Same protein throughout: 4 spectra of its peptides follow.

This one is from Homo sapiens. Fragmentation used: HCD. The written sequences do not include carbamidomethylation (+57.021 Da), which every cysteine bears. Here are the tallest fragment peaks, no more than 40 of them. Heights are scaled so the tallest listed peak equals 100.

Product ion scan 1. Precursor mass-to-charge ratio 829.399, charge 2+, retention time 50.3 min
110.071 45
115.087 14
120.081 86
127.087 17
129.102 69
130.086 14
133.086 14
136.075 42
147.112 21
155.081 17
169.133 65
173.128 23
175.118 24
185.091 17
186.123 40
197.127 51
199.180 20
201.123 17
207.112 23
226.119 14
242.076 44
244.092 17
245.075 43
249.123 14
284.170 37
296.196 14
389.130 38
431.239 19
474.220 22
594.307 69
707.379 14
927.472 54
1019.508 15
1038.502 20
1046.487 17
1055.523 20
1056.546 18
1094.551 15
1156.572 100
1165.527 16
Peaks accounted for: 1156.572 -> y9, 120.081 -> F immonium, 594.307 -> y4, 129.102 -> y1-H2O, 927.472 -> y7, 110.071 -> H immonium, 242.076 -> b3-H2O, 245.075 -> internal DE, 136.075 -> Y immonium, 389.130 -> b4, 284.170 -> y2, 147.112 -> y1, 1038.502 -> y8-NH3, 1055.523 -> y8, 431.239 -> y3, 1046.487 -> b10-H2O, 130.086 -> y1-NH3, 707.379 -> y5
Best candidate: GSDELTQGYIYFHK
Estimated confidence: firm, 99%

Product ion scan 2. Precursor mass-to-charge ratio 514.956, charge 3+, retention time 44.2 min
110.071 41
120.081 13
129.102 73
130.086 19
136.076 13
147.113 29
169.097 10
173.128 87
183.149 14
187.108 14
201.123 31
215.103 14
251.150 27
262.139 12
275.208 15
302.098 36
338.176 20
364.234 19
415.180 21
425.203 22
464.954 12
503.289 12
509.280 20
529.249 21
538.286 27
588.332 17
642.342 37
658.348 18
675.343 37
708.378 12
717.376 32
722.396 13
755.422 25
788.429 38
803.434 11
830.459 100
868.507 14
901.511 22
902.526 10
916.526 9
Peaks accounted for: 129.102 -> y1-H2O, 110.071 -> H immonium, 788.429 -> y6, 675.343 -> y5, 642.342 -> b6, 302.098 -> internal DGE, 147.113 -> y1, 538.286 -> y4, 755.422 -> b7, 425.203 -> y3, 901.511 -> y7, 415.180 -> internal DGEI, 338.176 -> y5(2+), 509.280 -> prec-NH3(3+), 130.086 -> y1-NH3, 364.234 -> internal ILH, 658.348 -> y11(2+), 868.507 -> b8, 136.076 -> Y immonium, 503.289 -> b9(2+), 262.139 -> y2
Best candidate: KVDGEIILHLYDK
Estimated confidence: firm, 99%

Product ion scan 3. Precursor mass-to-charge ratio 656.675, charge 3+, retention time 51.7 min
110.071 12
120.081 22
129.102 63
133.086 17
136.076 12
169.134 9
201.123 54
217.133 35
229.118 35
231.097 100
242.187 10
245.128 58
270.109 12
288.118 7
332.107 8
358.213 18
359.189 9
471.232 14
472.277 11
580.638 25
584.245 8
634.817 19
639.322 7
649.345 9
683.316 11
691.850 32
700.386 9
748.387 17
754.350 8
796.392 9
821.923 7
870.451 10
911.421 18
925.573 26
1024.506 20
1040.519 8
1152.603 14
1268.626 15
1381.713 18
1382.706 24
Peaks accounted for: 231.097 -> y2, 245.128 -> internal PF, 201.123 -> a2, 229.118 -> b2, 217.133 -> internal PF-CO, 691.850 -> y12(2+), 580.638 -> y15(3+), 1382.706 -> b12+i, 120.081 -> F immonium, 634.817 -> b11(2+), 358.213 -> internal PFL, 1381.713 -> b12, 748.387 -> y13(2+), 1268.626 -> b11, 110.071 -> H immonium, 136.076 -> Y immonium, 472.277 -> y4, 683.316 -> internal PGHYEV, 870.451 -> y15(2+), 242.187 -> internal LK, 359.189 -> y3, 649.345 -> internal PFLPGH, 700.386 -> y6, 1040.519 -> b9, 584.245 -> internal PGHYE, 821.923 -> y14(2+)
Best candidate: VEPFLPGHYEVLDLKPN(+0.98)
Estimated confidence: firm, 99%

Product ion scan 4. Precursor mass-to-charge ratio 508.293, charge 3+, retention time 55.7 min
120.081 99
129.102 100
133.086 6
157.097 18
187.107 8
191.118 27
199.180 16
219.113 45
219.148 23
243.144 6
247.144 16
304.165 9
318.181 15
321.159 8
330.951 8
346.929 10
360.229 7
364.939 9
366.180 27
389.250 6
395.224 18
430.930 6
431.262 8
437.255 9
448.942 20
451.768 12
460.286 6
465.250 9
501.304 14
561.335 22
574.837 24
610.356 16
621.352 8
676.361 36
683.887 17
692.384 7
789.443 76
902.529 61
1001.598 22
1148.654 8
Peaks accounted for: 129.102 -> a2, 120.081 -> F immonium, 789.443 -> y7, 902.529 -> y8, 219.113 -> internal FA, 676.361 -> y6, 191.118 -> internal FA-CO, 366.180 -> internal FAF, 574.837 -> y10(2+), 219.148 -> internal VF-CO, 561.335 -> y5, 1001.598 -> y9, 157.097 -> b2, 395.224 -> y7(2+), 683.887 -> y12(2+), 247.144 -> internal VF, 610.356 -> y11(2+), 318.181 -> internal VFA, 501.304 -> y9(2+), 451.768 -> y8(2+), 304.165 -> b3, 465.250 -> internal VFAF, 431.262 -> internal AFVL, 360.229 -> internal FVL, 243.144 -> internal NK, 389.250 -> y3, 460.286 -> y4
Best candidate: GVFAFVLLDTANKK
Estimated confidence: firm, 99%

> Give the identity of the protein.
Asparagine synthetase [glutamine-hydrolyzing] (ASNS, P08243).

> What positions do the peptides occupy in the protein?
KVDGEIILHLYDK (95-107), GVFAFVLLDTANKK (119-132), VEPFLPGHYEVLDLKPN (177-193), GSDELTQGYIYFHK (366-379).

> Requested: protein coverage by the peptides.
Sequence coverage: 58/561 residues, 10%.